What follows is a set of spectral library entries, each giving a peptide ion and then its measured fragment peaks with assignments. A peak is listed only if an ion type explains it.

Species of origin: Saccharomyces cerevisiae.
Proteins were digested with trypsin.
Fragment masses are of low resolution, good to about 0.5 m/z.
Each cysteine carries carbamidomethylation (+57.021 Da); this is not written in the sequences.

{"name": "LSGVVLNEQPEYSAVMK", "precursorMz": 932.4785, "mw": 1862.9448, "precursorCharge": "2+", "mz_array": [924.49, 357.25, 456.32, 329.26, 569.41, 428.33, 940.54, 570.41, 812.48, 666.42, 1052.54, 827.43, 448.29, 278.21, 360.26, 665.43, 541.41, 754.38, 655.45, 695.92], "intensity_array": [100, 63, 61, 37, 36, 28, 25, 18, 15, 13, 13, 12, 11, 10, 9, 9, 9, 9, 8, 8], "assignment": ["y8", "b4", "b5", "a4", "b6", "a5", "b9", "b6 13C", "b8", "b7-NH3", "y9", "y7", "y4", "y2", "y3-NH3", "b7-H2O", "a6", "y13²⁺", "a7", "y12-H2O²⁺"]}
Probability correct: 99%

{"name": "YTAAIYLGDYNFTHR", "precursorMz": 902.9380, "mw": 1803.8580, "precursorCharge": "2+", "mz_array": [407.23, 336.20, 379.24, 1122.56, 318.19, 492.32, 520.31, 1009.49, 683.39, 265.17, 643.34, 1131.58, 312.22, 1010.50, 1285.64, 502.31, 837.43, 655.39, 1123.58], "intensity_array": [100, 99, 80, 77, 68, 54, 53, 41, 35, 32, 32, 32, 25, 25, 23, 20, 20, 18, 13], "assignment": ["b4", "b3", "a4", "y9", "b3-H2O", "a5", "b5", "y8", "b6", "b2", "y10²⁺", "b10", "y2", "y8 13C", "y10", "b5-H2O", "y6", "a6", "y9 13C"]}
Probability correct: 99%

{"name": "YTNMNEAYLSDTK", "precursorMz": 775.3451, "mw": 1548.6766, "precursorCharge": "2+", "mz_array": [450.26, 379.20, 563.34, 797.44, 726.40, 1040.52, 798.44, 926.48, 727.40, 361.19, 643.33, 766.38, 564.34, 1041.53, 693.85, 265.16, 753.32, 363.23, 736.30, 237.17, 927.48, 451.26, 624.28, 510.24, 482.24, 248.20, 824.36, 807.33, 607.26, 1171.57, 1285.62, 247.15, 754.33, 545.33, 380.20, 625.28, 1286.62, 808.34], "intensity_array": [100, 80, 79, 77, 69, 60, 45, 39, 39, 39, 33, 31, 31, 29, 28, 26, 25, 24, 23, 23, 22, 20, 20, 18, 16, 16, 15, 15, 13, 12, 11, 10, 10, 10, 10, 10, 10, 9], "assignment": ["y4", "b3", "y5", "y7", "y6", "y9", "y7 13C", "y8", "y6 13C", "b3-H2O", "y11²⁺", "prec-H2O²⁺", "y5 13C", "y9 13C", "y12²⁺", "b2", "b6", "y3", "b6-NH3", "a2", "y8 13C", "y4 13C", "b5", "b4", "a4", "y2", "b7", "b7-NH3", "b5-NH3", "y10", "y11", "b2-H2O", "b6 13C", "y5-H2O", "b3 13C", "b5 13C", "y11 13C", "b7-NH3 13C"]}
Probability correct: 99%